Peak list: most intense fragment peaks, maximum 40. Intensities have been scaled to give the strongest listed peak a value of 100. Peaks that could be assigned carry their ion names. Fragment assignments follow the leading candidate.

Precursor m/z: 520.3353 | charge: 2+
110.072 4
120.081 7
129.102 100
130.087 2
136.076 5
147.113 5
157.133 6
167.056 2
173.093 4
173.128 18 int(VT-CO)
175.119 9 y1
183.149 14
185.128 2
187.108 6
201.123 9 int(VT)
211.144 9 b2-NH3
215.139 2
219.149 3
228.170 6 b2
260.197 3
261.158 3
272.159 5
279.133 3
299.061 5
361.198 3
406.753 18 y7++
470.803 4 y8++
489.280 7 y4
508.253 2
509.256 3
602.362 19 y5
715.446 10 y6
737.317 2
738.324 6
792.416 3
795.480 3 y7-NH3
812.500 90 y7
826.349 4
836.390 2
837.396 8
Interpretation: VKPLLNVTR, 99%
PTMs: none | Molecular formula: C47H86N14O12 | Monoisotopic mass: 1038.6550 Da | Share of listed intensity explained: 49% | Cleavages seen: 6 of 8 | Stretches of unproven order: N6-T8

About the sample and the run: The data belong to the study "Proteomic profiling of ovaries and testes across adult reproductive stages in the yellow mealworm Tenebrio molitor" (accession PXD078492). Species sampled: Tenebrio molitor. Conditions of this sample: material: ovary; time: 1 days post-eclosion. Enzymatic digestion was performed using trypsin. Acquired on Q Exactive HF with HCD.